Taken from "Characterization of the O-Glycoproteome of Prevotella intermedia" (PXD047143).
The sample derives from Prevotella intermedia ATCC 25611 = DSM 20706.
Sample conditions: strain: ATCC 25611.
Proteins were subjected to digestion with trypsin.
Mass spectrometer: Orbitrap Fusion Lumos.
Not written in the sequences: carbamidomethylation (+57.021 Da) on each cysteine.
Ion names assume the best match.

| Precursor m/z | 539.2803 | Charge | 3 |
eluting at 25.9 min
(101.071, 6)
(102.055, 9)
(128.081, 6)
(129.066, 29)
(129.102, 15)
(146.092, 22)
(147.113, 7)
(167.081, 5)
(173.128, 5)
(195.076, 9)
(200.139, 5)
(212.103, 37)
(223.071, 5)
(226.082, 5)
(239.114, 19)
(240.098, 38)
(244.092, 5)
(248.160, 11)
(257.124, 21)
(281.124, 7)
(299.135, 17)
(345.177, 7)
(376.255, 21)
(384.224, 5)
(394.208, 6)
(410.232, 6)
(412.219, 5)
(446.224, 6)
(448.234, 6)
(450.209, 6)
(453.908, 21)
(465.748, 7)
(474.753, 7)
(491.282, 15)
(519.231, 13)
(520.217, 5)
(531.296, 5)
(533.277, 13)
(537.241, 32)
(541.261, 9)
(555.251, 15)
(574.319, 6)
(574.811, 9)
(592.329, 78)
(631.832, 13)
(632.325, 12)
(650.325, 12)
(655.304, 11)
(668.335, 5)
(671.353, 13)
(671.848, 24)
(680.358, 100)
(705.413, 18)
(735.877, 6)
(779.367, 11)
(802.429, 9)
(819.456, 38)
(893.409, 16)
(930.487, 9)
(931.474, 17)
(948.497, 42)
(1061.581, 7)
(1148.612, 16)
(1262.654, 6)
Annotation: 147.11 y1 +K; 248.16 y2 +T; 376.26 y3 +K; 491.28 y4 +D; 592.33 y5 +T; 705.41 y6 +I; 819.46 y7 +N; 410.23 y7^2; 948.50 y8 +E; 474.75 y8^2; 1061.58 y9 +I; 531.30 y9^2; 1148.61 y10 +S; 574.81 y10^2; 1262.65 y11 +N; 631.83 y11^2; 680.36 y12^2 +P; 453.91 y12^3; 257.12 b2 +QQ; 555.25 b5 +PNS; 668.34 b6 +I; 129.10 y1-H2O; 574.32 y5-H2O; 802.43 y7-NH3; 930.49 y8-H2O; 931.47 y8-NH3; 465.75 y8-H2O^2; 671.35 y12-H2O^2; 671.85 y12-NH3^2; 735.88 y13-NH3^2; 239.11 b2-H2O; 240.10 b2-NH3; 450.21 b4-H2O; 537.24 b5-H2O; 650.33 b6-H2O; 779.37 b7-H2O; 893.41 b8-H2O; 101.07 a1; 533.28 prec-H2O^3; 212.10 int PN; 226.08 int EN-H2O; 244.09 int EN; 281.12 int PNS-H2O; 299.14 int PNS; 345.18 int TDK; 412.22 int PNSI; 446.22 int TDKT; 541.26 int PNSIE; 655.30 int PNSIEN; 102.06 immonium E
Peptide candidates:
1) QQPNSIENITDKTK | secure, 99%
Elemental formula: C67H114N20O26
Error: -1.4 ppm
Share of listed intensity explained: 86%
Bond coverage: 12 of 13
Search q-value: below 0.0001